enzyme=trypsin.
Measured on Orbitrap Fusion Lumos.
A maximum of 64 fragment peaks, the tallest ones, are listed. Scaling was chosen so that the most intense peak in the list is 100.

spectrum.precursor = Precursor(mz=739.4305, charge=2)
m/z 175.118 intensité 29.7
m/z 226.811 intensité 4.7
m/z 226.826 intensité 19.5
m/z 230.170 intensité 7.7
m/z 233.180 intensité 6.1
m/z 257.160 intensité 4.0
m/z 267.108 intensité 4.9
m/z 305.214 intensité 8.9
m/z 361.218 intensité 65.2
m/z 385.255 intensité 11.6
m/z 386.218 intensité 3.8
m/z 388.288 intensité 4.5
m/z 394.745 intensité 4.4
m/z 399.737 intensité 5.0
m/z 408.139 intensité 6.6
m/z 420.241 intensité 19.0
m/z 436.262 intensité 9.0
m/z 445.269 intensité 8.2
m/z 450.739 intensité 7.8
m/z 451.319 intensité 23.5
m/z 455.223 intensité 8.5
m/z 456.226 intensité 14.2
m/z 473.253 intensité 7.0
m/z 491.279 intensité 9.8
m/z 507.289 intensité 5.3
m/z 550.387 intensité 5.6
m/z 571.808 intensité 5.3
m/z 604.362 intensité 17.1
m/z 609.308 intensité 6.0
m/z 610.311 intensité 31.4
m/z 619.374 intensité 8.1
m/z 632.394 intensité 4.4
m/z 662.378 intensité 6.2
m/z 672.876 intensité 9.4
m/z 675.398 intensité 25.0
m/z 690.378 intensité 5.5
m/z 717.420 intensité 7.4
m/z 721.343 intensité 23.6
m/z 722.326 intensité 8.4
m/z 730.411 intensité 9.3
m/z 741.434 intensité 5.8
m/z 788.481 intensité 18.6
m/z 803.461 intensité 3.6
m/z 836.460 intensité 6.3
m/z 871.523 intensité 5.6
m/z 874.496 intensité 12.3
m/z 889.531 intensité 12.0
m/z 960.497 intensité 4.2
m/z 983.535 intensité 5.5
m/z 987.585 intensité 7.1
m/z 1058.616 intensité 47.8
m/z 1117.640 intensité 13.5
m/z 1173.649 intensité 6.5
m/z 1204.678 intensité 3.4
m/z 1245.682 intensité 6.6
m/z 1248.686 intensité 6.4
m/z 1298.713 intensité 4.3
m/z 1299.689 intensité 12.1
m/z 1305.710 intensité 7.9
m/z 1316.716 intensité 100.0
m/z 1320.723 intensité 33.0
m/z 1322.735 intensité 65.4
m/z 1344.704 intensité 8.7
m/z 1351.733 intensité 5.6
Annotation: 175.118 [y1]; 257.160 [y2-NH3]; 305.214 [intact tag]; 361.218 [y3]; 420.241 [b1]; 491.279 [b2]; 604.362 [b3]; 675.398 [b4]; 690.378 [y6]; 788.481 [b5]; 803.461 [y7]; 871.523 [b6-H2O]; 874.496 [y8]; 889.531 [b6]; 987.585 [y9]; 1058.616 [y10]; 1117.640 [b8]; 1204.678 [b9]
ID: [TMTpro]-DALALTLDSVR
Assignment confidence: 0.99
Next best: none
Calculated monoisotopic mass: 1476.8472 Da
Share of listed intensity explained: 35%
Backbone bonds with an ion: 9 of 10
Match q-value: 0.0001
Precursor neutral mass: 1476.846 Da